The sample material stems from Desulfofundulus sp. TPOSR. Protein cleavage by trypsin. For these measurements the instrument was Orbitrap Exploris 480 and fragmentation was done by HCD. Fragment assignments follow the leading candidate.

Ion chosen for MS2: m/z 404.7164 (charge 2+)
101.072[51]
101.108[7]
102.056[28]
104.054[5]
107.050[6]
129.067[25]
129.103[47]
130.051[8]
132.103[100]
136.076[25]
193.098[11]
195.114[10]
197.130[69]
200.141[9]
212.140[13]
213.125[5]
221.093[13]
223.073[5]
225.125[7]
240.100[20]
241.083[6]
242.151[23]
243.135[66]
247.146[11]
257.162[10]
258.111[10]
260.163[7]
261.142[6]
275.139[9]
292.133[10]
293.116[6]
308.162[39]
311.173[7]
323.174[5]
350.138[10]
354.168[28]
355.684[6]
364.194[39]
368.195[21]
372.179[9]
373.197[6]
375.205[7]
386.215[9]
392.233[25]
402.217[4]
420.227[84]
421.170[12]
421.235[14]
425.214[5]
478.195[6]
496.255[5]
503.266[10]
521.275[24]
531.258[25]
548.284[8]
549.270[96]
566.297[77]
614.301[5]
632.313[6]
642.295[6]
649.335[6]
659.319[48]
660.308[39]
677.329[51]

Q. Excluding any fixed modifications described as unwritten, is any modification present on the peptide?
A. No modifications to list.

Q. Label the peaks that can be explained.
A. 132.103 = y1 +I, 260.163 = y2 +Q, 200.141 = b2 +KA, 257.162 = b3 +G, 420.227 = b4 +Y, 549.270 = b5 +E, 275.139 = b5^2, 677.329 = b6 +Q, 242.151 = y2-H2O, 243.135 = y2-NH3, 372.179 = y3-NH3, 402.217 = b4-H2O, 531.258 = b5-H2O, 659.319 = b6-H2O, 660.308 = b6-NH3, 101.108 = a1, 392.233 = a4, 521.275 = a5, 649.335 = a6, 129.067 = internal-AG, 193.098 = internal-GY-CO, 221.093 = internal-GY, 240.100 = internal-EQ-H2O, 258.111 = internal-EQ, 292.133 = internal-AGY, 293.116 = internal-YE, 350.138 = internal-GYE, 478.195 = internal-GYEQ, 101.072 = immonium Q, 102.056 = immonium E, 136.076 = immonium Y

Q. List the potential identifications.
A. KAGYEQI (confidence 95%)

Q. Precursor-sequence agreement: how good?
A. Since the calculated m/z is 404.7136, the error works out to +6.9 ppm.

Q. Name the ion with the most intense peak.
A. The peak at m/z 132.103 is y1: the last residue (I), charge 1+.

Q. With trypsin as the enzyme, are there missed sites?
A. The count is 1, after K1.